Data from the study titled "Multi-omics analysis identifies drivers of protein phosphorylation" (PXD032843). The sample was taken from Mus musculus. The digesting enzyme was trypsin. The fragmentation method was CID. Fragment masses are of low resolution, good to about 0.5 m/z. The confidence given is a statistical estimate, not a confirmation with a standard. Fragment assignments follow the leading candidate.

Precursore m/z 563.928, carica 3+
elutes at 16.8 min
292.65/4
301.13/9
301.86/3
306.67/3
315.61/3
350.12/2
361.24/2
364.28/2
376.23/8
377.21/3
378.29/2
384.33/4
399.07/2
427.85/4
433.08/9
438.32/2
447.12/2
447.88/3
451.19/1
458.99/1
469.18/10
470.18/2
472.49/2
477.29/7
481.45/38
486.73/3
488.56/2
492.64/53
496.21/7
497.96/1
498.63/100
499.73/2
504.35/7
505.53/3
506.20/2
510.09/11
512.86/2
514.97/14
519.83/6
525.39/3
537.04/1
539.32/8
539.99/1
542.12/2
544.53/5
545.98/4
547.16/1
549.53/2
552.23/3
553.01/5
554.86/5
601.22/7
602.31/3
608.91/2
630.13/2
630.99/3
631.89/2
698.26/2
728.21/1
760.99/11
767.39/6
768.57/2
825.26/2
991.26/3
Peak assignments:
y1+: 376.23
y2+: 504.35
y3+: 601.22
y3++: 301.13
b5+: 825.26
y5-H3PO4+: 767.39
b4-H3PO4+: 630.13
b5-H3PO4++: 364.28
b7-H3PO4+: 991.26
b7-H3PO4++: 496.21
y5++ or y6-H3PO4++: 433.08
y7-H3PO4++ or y6++: 481.45
y2+ isotope: 505.53
y3+ isotope: 602.31
y5-H3PO4+ isotope: 768.57
Likeliest peptide: (tmt)-M(ox)SS(ph)PPPS(ph)PQK(tmt) (0.75) / (tmt)-M(ox)S(ph)SPPPS(ph)PQK(tmt) (0.25)